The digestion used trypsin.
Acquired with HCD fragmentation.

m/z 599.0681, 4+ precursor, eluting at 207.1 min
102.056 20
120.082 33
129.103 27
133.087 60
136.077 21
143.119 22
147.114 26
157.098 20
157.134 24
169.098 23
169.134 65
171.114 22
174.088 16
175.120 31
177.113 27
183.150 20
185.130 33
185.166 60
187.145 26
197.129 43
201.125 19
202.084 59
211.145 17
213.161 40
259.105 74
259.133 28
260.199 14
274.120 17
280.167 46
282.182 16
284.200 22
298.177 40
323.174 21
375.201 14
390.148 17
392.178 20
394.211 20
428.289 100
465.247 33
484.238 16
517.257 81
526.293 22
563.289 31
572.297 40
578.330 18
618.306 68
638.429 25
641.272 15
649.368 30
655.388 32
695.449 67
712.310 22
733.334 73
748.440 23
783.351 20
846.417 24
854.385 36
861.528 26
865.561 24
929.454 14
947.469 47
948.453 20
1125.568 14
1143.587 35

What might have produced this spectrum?
NSGMPPGAAAIAVLPVTLDTPMNR
P(correct): 0.99

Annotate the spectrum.
174.09 a2
175.12 y1
202.08 b2
259.11 b3
259.13 y4^2
280.17 PVT-H2O internal
284.20 IAV internal
298.18 PVT internal
323.17 PPGA internal
390.15 b4
394.21 PPGAA internal
465.25 PPGAAA internal
517.26 y4
526.29 PVTLD internal
563.29 y10-H2O^2
572.30 y10^2
618.31 y5
641.27 b7
712.31 b8
733.33 y6
783.35 b9
846.42 y7
854.39 b10
929.45 y8-H2O
947.47 y8
1125.57 y10-H2O
1143.59 y10

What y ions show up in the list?
y1, y4, y5, y6, y7, y8 and y10.

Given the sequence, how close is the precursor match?
Calc. m/z 599.0633, error +7.9 ppm.

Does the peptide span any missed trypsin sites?
Missed cleavages: none.

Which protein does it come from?
Dihydropteridine reductase (QDPR, P09417), residues 168 to 191.